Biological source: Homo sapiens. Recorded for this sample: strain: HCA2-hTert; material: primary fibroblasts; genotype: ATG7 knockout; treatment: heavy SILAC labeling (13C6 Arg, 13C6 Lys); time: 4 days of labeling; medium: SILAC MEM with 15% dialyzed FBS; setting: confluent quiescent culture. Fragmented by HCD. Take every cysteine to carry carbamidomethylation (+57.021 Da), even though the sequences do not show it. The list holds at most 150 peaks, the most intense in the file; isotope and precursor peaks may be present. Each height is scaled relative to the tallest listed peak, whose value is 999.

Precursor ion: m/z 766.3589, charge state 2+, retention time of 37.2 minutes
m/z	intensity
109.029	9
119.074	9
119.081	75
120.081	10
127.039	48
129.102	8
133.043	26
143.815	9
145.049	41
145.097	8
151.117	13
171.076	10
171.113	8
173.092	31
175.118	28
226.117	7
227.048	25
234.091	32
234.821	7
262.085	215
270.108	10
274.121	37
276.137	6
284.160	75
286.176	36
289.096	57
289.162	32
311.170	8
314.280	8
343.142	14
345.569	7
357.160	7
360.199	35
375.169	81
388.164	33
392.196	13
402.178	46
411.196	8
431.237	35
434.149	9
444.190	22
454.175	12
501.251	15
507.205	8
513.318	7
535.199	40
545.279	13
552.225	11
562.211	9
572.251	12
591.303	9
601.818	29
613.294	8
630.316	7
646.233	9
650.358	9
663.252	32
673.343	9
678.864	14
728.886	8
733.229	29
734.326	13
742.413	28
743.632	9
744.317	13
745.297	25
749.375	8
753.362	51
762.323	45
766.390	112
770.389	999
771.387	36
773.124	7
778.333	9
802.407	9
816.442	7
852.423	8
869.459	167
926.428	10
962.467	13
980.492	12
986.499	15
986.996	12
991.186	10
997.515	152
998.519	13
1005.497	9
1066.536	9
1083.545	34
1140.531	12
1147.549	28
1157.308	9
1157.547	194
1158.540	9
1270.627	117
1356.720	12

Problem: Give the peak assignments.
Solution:
175.118: y1
289.162: y2
360.199: y3
431.237: y4
545.279: y5
673.343: y6
770.389: y7
869.459: y8
997.515: y9
1157.547: y10
1270.627: y11
262.085: b2
375.169: b3
535.199: b4
663.252: b5
762.323: b6
753.362: y7-NH3
852.423: y8-NH3
980.492: y9-NH3
1140.531: y10-NH3
357.160: b3-H2O
646.233: b5-NH3
744.317: b6-H2O
745.297: b6-NH3
234.091: a2
507.205: a4
734.326: a6
226.117: int. PQ
274.121: int. CL
289.096: int. CQ
388.164: int. CQV
402.178: int. LCQ
411.196: int. PQNA
434.149: int. CLC
501.251: int. LCQV
562.211: int. CLCQ
133.043: C(cam) immonium
771.387: y7 isotope
998.519: y9 isotope

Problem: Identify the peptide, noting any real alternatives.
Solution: TCLCQVPQNAANR
Estimated confidence: near certain

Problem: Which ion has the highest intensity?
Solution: m/z: 770.389 | Ion: y7 | Description: the last 7 residues (PQNAANR), charge 1+